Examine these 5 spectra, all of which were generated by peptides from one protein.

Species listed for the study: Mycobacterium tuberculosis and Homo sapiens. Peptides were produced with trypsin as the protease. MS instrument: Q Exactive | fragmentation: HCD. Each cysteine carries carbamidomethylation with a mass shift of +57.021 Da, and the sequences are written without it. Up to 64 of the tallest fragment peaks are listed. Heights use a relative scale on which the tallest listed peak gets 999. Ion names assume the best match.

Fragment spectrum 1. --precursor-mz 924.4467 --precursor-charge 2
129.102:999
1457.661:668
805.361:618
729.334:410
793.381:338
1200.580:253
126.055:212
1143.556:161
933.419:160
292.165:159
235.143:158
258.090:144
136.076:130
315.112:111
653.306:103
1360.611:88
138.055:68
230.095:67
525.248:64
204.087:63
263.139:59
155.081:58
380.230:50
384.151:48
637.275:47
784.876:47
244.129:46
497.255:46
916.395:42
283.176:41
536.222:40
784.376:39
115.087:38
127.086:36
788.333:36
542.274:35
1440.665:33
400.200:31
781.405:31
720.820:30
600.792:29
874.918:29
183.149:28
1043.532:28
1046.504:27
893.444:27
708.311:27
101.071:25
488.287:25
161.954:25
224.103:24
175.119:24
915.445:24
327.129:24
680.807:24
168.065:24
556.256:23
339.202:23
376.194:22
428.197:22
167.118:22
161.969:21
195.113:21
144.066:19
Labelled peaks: 175.12: y1 +R, 376.19: y3 +NS, 536.22: y4 +C, 637.28: y5 +T, 708.31: y6 +A, 805.36: y7 +P, 933.42: y8 +Q, 1046.50: y9 +I, 1143.56: y10 +P, 1200.58: y11 +G, 600.79: y11^2, 1360.61: y12 +C, 680.81: y12^2, 1457.66: y13 +P, 729.33: y13^2, 793.38: y14^2 +K, 874.92: y15^2 +Y, 263.14: b2 +VY, 488.29: b4 +KP, 1043.53: b9, 788.33: y7-17, 916.40: y8-17, 720.82: y13-17^2, 784.38: b7-18, 784.88: b14-18^2, 235.14: a2, 915.45: p-18^2, 127.09: int GP-28, 155.08: int GP, 230.10: int PC-28, 258.09: int PC, 292.17: int YK, 315.11: int PCG, 339.20: int PIQ, 428.20: int CGPI, 525.25: int PCGPI, 653.31: int PCGPIQ, 101.07: immonium Q, 136.08: immonium Y
Possible identities:
- VYKPCGPIQPATCNSR | 99%

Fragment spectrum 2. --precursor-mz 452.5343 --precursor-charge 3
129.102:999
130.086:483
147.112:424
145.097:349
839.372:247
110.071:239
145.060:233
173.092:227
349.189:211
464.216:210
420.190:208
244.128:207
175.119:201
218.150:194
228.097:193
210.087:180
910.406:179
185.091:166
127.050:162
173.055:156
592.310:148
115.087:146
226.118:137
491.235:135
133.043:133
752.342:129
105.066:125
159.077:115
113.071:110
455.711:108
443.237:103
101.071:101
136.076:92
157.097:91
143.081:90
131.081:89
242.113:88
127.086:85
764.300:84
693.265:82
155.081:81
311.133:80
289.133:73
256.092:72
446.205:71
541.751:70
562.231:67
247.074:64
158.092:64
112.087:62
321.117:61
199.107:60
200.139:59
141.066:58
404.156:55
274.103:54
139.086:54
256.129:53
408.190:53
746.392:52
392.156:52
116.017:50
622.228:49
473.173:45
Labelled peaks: 147.11: y1 +K, 218.15: y2 +A, 349.19: y3 +M, 464.22: y4 +D, 592.31: y5 +K, 752.34: y6 +C, 839.37: y7 +S, 420.19: y7^2, 910.41: y8 +A, 455.71: y8^2, 541.75: y10^2 +TA, 173.06: b2 +DG, 274.10: b3 +T, 129.10: y1-18, 130.09: y1-17, 200.14: y2-18, 446.21: y4-18, 256.09: b3-18, 145.06: a2, 226.12: int TAA-18, 244.13: int TAA, 404.16: int CKD, 133.04: immonium C(cam)
Possible identities:
- DGTTAASCKDMAK | 99%

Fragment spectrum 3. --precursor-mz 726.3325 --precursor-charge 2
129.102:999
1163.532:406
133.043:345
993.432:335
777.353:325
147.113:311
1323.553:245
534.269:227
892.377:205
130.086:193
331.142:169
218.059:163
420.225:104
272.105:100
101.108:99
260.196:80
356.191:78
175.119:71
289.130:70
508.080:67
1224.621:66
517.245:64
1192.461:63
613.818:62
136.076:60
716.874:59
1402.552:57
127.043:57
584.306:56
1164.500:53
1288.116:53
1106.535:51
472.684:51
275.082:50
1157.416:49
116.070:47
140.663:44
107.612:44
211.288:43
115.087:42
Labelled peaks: 147.11: y1 +K, 260.20: y2 +L, 420.23: y3 +C, 534.27: y4 +N, 777.35: y6 +NE, 892.38: y7 +D, 993.43: y8 +T, 1163.53: y10 +GL, 1323.55: y11 +C, 289.13: b2 +KC, 1192.46: b10, 129.10: y1-18, 130.09: y1-17, 517.25: y4-17, 272.11: b2-17, 101.11: a1, 218.06: int CG, 275.08: int NC, 331.14: int CGL, 133.04: immonium C(cam)
Possible identities:
- KCGLTDNENCLK | 99%

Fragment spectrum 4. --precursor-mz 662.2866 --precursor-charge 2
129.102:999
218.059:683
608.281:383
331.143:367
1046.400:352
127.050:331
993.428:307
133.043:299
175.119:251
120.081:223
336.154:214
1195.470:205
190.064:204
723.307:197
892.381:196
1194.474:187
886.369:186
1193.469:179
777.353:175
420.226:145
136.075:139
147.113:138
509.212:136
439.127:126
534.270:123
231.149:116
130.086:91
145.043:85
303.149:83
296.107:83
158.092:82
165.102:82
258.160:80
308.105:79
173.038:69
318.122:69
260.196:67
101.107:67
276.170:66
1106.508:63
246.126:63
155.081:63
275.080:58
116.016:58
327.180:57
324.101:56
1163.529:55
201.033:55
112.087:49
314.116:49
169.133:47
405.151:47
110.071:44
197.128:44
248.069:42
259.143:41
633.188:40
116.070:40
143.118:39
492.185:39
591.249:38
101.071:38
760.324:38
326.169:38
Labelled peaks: 147.11: y1 +K, 260.20: y2 +L, 420.23: y3 +C, 534.27: y4 +N, 777.35: y6 +NE, 892.38: y7 +D, 993.43: y8 +T, 1106.51: y9 +L, 1163.53: y10 +G, 218.06: b2 +CG, 331.14: b3 +L, 129.10: y1-18, 130.09: y1-17, 760.32: y6-17, 133.04: a1, 190.06: a2, 303.15: a3, 101.11: immonium K
Possible identities:
- CGLTDNENCLK | 99%
Apparently also in the isolation window: KFCYDVSSCR, 2+, precursor 661.28. Ions: 175.12: y1, 276.17: b2, 509.21: y4, 608.28: y5, 723.31: y6, 886.37: y7, 1046.40: y8, 1193.47: y9

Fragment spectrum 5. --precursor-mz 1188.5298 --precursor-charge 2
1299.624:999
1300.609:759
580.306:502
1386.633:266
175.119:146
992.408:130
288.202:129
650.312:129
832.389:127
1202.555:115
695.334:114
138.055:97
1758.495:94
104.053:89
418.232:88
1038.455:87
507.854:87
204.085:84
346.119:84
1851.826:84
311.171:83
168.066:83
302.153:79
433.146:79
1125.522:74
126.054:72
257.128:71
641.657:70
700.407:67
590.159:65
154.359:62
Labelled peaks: 175.12: y1 +R, 288.20: y2 +L, 580.31: y4 +YE, 695.33: y5 +D, 832.39: y6 +H, 992.41: y7 +C, 1202.56: y9 +PL, 1299.62: y10 +P, 650.31: y10^2, 1386.63: y11 +S, 302.15: b3 +GLM, 346.12: int CAN, 433.15: int CANS, 104.05: immonium M
Possible identities:
- GLMCANSQQSPPLCHDYELR | 99%

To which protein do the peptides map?
Mucin-5B (MUC5B, Q9HC84, Homo sapiens).